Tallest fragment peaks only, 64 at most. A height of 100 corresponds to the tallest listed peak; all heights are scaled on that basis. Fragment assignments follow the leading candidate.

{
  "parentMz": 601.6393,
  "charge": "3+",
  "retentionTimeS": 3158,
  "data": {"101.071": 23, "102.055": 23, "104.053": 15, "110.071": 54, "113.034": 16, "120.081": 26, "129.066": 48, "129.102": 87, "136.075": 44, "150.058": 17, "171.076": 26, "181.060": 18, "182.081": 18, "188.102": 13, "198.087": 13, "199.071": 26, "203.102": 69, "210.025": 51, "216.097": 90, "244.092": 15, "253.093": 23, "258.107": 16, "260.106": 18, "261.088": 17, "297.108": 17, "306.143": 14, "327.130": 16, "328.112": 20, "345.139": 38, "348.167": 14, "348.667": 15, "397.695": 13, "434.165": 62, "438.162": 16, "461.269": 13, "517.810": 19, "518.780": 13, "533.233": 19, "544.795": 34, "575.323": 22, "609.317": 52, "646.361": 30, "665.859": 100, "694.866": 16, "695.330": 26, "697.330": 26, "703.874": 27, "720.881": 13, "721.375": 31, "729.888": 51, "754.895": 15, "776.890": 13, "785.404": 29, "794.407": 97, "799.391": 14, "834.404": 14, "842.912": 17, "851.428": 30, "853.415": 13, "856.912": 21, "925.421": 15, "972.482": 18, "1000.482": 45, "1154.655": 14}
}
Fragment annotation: 101.071 [Q immonium] | 102.055 [E immonium] | 110.071 [H immonium] | 136.075 [Y immonium] | 182.081 [y1] | 188.102 [a2] | 198.087 [b2-H2O] | 199.071 [b2-NH3] | 216.097 [b2] | 244.092 [NE internal] | 253.093 [HD internal] | 258.107 [EQ internal] | 297.108 [y2] | 327.130 [b3-H2O] | 328.112 [b3-NH3] | 345.139 [b3] | 434.165 [y3] | 533.233 [y4] | 544.795 [y9^2+] | 609.317 [y10^2+] | 665.859 [y11^2+] | 720.881 [y12-H2O^2+] | 721.375 [y12-NH3^2+] | 729.888 [y12^2+] | 785.404 [y13-H2O^2+] | 794.407 [y13^2+] | 842.912 [y14-NH3^2+] | 851.428 [y14^2+]
Peptide matches: {"TNEQLESARKIVHDY": 0.99}
Mods: none | Chemical formula: C77H123N23O27 | Theoretical neutral mass: 1801.8959 Da | Mass error: +0.1 ppm | Intensity explained: 54% | Cleavages seen: 10 of 14 | Protein match: Sideroflexin-1 (SFXN1, Q9H9B4) | Precursor neutral mass: 1801.896 Da | Residues the ladder does not order: S7-I11

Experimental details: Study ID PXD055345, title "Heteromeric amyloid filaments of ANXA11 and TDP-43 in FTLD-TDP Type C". The sample was prepared from Homo sapiens. Experimental condition: material: prefrontal cortex, sarkosyl-insoluble filament extract; clinical group: FTLD-TDP type C; extract: sarkosyl-insoluble, chymotrypsin digest; fraction: 2. Proteins were cut into peptides with chymotrypsin. Setup: Q Exactive Plus, HCD.